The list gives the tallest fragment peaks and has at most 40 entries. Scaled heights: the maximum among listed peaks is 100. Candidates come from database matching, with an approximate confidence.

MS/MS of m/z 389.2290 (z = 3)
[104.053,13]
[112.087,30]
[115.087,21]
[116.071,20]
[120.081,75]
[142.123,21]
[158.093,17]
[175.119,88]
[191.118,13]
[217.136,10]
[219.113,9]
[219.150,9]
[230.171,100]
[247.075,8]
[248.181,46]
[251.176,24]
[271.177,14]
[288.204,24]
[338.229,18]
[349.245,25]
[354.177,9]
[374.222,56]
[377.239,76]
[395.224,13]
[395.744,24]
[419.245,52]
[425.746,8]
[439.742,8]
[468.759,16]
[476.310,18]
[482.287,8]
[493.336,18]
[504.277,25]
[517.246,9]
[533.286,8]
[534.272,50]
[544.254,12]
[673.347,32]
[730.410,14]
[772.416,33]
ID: [TMT6plex]-FVRDMIR - near certain
Modified residues: a TMT 6/10/11-plex tag on the N-terminus
Formula: C49[13C]4H89N14[15N]O12S
Theoretical neutral mass: 1164.6640 Da
Intensity explained: 70%
Source protein: Large ribosomal subunit protein eL36 (Rpl36, P47964)
Residues: 39-45
Measured neutral mass: 1164.665 Da
Residues the ladder does not order: none
Assigned peaks: 104.05 (M immonium) | 112.09 (R-NH3 immonium) | 120.08 (F immonium) | 158.09 (y1-NH3) | 175.12 (y1) | 230.17 (intact tag) | 247.08 (int DM) | 271.18 (y2-NH3) | 288.20 (y2) | 349.25 (a1) | 374.22 (b4^2) | 377.24 (b1) | 395.22 (y6^2) | 419.25 (y3) | 439.74 (b5^2) | 476.31 (b2) | 517.25 (y4-NH3) | 534.27 (y4) | 673.35 (y5-NH3) | 730.41 (b4-NH3) | 772.42 (y6-NH3)

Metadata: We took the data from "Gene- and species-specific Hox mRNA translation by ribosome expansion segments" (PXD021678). Organism(s): Mus musculus. For digestion, trypsin was used. Tandem mass spectra were obtained on LTQ Orbitrap Elite by means of HCD fragmentation.